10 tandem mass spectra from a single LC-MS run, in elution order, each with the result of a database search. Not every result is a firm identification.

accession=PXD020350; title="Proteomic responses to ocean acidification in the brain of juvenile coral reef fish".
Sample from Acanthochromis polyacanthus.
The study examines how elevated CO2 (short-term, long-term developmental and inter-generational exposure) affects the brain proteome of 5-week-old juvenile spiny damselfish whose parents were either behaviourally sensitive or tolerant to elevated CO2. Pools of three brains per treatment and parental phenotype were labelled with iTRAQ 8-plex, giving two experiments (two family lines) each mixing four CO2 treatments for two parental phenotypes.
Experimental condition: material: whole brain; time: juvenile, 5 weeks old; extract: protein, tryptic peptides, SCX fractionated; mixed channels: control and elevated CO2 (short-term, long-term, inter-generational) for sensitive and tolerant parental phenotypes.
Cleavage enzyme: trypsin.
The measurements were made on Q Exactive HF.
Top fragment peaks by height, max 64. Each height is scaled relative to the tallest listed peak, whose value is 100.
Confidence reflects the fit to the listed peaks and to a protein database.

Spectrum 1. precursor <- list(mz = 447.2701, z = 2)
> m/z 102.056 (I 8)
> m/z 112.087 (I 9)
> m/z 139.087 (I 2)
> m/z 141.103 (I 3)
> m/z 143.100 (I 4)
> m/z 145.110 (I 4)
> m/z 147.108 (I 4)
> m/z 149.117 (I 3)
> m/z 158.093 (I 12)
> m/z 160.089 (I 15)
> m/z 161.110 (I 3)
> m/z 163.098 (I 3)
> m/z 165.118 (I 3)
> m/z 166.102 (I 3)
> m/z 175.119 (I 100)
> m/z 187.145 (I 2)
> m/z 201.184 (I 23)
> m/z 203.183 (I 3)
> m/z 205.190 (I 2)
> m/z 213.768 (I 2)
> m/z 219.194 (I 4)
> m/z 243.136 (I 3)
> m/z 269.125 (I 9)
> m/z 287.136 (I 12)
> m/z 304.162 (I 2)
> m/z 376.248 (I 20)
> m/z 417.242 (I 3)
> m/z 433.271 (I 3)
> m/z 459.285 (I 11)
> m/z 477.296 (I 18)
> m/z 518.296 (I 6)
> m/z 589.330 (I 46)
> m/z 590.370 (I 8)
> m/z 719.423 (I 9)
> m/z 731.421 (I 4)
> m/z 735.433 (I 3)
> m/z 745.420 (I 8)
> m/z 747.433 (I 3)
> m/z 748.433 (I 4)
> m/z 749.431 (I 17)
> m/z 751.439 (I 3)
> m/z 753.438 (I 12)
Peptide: no peptide assigned

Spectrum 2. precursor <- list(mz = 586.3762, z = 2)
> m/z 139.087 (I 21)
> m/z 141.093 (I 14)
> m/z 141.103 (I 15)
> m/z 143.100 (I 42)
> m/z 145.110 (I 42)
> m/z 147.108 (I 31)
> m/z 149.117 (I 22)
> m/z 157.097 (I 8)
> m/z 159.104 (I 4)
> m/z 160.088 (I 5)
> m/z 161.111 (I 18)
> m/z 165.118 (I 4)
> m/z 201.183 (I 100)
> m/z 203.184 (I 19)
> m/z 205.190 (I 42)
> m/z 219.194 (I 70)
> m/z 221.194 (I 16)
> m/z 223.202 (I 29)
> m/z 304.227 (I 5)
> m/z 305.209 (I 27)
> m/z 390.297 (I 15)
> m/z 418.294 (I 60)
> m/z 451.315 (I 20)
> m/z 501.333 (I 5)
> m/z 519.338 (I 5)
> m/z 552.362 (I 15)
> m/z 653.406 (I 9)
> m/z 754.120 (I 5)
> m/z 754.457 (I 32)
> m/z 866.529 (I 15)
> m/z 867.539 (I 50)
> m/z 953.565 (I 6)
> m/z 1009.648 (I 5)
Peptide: no confident match

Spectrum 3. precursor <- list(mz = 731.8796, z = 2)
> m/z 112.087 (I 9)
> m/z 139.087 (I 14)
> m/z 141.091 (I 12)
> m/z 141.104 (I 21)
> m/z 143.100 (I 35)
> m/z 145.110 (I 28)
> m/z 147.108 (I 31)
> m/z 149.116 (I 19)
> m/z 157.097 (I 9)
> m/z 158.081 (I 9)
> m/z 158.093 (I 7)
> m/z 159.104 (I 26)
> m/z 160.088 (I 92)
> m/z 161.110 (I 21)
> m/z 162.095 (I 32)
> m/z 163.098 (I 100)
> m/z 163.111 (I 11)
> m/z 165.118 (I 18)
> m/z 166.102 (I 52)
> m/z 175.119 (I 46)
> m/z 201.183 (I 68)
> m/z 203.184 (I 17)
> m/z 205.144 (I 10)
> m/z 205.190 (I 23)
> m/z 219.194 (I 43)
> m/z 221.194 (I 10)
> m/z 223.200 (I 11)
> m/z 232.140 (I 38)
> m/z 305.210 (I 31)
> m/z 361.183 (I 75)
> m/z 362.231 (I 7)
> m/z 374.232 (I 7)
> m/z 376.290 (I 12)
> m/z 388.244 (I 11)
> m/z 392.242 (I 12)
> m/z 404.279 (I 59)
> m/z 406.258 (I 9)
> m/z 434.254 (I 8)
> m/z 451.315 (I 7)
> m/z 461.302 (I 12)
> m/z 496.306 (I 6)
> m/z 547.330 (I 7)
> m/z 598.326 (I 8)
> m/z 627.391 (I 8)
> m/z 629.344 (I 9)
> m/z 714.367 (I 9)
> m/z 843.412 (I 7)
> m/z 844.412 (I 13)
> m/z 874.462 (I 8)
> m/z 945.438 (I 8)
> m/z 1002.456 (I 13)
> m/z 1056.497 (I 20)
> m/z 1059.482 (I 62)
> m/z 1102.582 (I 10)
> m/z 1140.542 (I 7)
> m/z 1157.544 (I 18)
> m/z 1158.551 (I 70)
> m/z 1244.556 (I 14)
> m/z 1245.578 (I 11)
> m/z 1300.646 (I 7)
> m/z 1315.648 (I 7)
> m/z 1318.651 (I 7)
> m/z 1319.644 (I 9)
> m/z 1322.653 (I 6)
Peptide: no reliable match

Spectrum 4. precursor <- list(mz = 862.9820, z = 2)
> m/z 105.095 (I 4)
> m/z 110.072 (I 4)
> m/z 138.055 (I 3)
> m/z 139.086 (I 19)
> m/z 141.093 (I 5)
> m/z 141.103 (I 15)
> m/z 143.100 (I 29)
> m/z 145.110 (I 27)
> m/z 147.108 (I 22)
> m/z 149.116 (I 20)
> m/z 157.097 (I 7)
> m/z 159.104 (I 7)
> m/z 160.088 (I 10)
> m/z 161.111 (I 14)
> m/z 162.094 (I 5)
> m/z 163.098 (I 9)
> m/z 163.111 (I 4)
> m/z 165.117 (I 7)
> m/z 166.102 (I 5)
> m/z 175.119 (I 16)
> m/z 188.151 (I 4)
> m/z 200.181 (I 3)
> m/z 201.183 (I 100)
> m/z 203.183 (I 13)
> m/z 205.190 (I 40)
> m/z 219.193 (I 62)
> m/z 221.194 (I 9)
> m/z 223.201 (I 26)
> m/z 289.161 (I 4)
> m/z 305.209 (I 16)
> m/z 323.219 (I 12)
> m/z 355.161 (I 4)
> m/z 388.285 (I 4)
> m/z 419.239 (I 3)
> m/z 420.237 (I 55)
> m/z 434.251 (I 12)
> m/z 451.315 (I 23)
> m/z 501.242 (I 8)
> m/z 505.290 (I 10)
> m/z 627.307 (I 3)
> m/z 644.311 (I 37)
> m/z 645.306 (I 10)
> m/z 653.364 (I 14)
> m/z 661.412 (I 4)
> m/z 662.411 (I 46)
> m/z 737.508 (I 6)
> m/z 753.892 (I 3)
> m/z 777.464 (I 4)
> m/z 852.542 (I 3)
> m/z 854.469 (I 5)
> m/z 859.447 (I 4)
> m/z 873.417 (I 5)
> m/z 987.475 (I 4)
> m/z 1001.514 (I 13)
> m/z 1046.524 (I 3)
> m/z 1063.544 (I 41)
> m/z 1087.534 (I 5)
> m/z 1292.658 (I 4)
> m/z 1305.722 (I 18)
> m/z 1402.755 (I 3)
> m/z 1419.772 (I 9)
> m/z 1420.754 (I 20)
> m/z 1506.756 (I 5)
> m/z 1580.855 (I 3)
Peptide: none found

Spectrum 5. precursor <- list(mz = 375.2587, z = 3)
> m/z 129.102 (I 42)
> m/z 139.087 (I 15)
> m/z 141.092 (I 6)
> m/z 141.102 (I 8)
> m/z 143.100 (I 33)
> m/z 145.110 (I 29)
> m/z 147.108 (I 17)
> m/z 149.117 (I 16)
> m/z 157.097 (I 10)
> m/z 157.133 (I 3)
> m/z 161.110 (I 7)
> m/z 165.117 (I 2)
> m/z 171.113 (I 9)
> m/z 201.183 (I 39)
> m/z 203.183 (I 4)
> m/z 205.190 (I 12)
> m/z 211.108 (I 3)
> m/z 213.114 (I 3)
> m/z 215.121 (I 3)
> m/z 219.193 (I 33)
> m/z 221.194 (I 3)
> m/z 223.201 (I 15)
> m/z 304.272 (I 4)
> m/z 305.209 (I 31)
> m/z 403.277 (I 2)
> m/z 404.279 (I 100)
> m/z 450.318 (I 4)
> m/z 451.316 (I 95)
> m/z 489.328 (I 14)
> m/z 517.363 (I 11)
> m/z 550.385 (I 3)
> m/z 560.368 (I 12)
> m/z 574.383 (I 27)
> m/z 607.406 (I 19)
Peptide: unidentified

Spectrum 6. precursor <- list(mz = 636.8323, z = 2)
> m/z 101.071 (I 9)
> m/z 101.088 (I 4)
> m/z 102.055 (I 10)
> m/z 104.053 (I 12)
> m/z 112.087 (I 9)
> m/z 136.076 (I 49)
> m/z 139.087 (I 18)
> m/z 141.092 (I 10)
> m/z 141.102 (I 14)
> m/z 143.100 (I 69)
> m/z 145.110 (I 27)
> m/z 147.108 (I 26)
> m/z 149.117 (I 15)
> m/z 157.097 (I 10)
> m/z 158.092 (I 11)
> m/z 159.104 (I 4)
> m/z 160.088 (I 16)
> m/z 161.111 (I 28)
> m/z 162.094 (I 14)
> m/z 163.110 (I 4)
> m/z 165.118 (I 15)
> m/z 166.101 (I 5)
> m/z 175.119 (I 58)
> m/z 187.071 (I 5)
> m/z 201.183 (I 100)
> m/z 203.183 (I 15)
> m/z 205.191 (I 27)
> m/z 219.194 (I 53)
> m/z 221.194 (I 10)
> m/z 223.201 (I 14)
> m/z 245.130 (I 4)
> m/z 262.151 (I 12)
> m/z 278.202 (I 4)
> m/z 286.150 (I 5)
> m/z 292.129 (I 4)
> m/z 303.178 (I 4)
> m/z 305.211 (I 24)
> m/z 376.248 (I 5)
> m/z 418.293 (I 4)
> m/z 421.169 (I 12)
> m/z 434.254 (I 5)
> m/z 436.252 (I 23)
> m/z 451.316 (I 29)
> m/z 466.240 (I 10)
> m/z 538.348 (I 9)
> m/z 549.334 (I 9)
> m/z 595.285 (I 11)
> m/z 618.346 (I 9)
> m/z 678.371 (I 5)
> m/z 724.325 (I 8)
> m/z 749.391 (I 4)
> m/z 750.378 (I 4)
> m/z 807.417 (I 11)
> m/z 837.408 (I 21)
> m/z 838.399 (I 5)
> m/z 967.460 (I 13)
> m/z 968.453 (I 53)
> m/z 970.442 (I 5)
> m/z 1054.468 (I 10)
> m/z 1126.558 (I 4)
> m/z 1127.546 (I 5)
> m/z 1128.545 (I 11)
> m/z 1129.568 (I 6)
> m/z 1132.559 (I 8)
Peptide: (itraq8)-MLEEYQR, good, 90%
Annotated peaks:
101.071: imm Q
102.055: imm E
104.053: imm M
112.087: imm R-NH3
136.076: imm Y
158.092: y(1)-NH3
175.119: y(1)
286.150: y(2)-NH3
303.178: y(2)
305.211: intact tag
421.169: EYQ internal
436.252: b(1)
466.240: y(3)
549.334: b(2)
595.285: y(4)
678.371: b(3)
724.325: y(5)
807.417: b(4)
837.408: y(6)

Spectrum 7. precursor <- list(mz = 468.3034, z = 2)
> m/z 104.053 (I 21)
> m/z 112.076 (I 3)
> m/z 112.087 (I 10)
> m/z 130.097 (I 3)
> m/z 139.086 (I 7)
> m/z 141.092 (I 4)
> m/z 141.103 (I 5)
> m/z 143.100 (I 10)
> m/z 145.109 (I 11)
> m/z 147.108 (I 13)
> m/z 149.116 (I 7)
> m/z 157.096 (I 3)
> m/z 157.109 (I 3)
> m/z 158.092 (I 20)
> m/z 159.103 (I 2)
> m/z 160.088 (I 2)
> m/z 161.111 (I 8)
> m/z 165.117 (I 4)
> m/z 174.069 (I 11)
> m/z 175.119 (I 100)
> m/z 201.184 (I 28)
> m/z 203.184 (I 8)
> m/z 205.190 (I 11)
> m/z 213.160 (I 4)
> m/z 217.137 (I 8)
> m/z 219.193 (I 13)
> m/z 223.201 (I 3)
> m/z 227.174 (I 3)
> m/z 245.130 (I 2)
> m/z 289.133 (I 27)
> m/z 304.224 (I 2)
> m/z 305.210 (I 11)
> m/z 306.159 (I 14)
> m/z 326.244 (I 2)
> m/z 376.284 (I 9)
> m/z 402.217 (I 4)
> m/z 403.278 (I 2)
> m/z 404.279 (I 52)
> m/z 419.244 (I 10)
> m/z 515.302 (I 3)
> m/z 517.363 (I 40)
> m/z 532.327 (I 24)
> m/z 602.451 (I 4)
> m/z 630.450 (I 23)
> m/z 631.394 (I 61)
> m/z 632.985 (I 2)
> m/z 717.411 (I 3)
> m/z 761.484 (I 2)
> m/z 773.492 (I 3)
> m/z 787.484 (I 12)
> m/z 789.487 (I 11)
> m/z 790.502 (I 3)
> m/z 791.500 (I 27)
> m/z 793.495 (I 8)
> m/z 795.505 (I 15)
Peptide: no confident match

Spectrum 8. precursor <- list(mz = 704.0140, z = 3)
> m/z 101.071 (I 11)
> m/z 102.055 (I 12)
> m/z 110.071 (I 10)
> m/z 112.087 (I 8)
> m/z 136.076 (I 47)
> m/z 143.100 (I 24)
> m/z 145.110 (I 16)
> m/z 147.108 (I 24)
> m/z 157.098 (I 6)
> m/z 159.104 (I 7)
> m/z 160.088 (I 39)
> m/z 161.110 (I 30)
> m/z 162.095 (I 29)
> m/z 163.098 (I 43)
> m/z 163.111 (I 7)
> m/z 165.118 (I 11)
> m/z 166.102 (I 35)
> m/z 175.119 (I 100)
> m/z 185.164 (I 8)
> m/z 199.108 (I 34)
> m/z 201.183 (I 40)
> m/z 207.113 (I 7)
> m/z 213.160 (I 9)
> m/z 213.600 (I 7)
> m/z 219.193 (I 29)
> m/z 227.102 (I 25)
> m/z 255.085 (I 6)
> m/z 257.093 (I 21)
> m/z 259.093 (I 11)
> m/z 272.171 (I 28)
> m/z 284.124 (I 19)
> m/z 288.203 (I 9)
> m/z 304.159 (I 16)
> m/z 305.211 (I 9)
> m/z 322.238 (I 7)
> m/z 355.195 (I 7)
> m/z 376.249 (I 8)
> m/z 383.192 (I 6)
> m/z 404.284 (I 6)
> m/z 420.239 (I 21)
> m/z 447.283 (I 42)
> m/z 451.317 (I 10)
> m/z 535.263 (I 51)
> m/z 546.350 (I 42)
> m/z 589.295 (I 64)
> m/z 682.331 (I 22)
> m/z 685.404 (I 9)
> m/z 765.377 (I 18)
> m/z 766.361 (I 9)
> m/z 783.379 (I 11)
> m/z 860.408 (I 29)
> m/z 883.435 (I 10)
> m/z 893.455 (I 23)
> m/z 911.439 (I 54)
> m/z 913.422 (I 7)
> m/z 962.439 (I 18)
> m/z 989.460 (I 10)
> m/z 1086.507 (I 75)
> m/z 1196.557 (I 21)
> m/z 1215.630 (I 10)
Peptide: no confident match

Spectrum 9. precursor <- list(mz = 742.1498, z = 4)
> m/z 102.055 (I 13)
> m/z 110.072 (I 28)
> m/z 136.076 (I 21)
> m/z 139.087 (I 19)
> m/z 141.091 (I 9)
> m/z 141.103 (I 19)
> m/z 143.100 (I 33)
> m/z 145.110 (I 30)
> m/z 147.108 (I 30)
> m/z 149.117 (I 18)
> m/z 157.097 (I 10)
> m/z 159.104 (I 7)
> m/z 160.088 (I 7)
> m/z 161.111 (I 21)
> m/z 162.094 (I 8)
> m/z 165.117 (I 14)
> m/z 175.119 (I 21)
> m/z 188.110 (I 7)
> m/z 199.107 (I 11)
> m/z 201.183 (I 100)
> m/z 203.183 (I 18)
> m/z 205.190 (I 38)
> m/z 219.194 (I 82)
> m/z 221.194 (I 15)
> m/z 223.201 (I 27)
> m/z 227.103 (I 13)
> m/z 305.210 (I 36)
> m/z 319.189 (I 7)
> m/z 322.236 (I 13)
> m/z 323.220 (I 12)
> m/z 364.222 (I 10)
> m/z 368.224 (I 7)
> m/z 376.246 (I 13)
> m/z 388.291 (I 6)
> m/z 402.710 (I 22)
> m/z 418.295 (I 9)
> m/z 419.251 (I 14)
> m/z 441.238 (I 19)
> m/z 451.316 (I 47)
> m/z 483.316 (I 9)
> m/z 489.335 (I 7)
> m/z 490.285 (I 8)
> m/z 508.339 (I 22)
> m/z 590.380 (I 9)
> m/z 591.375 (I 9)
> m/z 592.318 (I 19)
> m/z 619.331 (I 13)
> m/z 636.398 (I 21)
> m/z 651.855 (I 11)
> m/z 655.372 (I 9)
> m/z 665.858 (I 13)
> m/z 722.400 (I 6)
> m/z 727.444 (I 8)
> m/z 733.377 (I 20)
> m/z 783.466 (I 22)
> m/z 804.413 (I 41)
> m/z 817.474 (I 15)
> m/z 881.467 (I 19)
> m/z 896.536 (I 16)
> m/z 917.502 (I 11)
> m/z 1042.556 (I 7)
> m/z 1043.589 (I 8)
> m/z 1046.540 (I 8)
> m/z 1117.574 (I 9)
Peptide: (itraq8)-NAENAIEALK(itraq8)EYEPEM(ox)GK(itraq8) as its M+1 isotope, good, 90%
Annotated peaks:
102.055: imm E
136.076: imm Y
305.210: intact tag
419.251: b(1)
441.238: y(5)++
451.316: y(1)
490.285: b(2)
508.339: y(2)
591.375: y(3)-CH4SO
619.331: b(3)
655.372: y(3)
733.377: b(4)
804.413: b(5)
817.474: y(5)-CH4SO
881.467: y(5)
917.502: b(6)
1042.556: b(13)++
1046.540: b(7)
1117.574: b(8)

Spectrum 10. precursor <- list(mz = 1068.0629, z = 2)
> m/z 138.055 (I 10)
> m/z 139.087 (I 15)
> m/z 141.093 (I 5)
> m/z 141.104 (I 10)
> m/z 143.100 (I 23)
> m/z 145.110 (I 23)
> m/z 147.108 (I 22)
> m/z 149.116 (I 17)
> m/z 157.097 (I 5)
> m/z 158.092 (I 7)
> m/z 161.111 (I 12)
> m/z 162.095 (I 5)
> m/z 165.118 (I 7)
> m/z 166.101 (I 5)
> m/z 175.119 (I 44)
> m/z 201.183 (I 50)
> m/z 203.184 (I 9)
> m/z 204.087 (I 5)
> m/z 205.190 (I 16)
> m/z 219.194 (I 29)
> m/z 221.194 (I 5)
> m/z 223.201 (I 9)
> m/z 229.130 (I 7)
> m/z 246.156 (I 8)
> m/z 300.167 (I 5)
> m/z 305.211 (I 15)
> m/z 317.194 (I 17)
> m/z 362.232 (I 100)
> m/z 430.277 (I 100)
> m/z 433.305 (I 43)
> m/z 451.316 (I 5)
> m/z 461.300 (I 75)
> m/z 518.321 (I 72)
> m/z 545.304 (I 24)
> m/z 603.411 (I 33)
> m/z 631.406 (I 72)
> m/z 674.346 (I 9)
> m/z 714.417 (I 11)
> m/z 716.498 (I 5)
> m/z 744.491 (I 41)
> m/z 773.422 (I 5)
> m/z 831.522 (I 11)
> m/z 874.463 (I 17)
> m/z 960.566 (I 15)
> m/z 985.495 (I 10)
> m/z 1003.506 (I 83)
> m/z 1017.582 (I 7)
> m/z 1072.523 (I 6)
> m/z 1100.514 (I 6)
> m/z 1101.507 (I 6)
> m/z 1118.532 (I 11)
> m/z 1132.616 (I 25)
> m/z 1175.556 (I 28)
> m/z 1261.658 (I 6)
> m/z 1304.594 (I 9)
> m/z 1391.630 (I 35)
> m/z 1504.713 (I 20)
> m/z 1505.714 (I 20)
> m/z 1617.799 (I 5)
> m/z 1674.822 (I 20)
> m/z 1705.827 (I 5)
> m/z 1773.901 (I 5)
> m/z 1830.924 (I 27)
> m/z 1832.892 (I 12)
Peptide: no peptide assigned
Part of the spectrum fits: (itraq8)-GVGIISEGNETVEDIAAR (2+), giving y(1) 175.119, y(2) 246.156, y(3) 317.194, y(4) 430.277, b(2) 461.300, b(3) 518.321, y(5) 545.304, b(4) 631.406, y(6) 674.346, b(5) 744.491, b(6) 831.522, y(8) 874.463, b(7) 960.566, y(9) 1003.506, b(8) 1017.582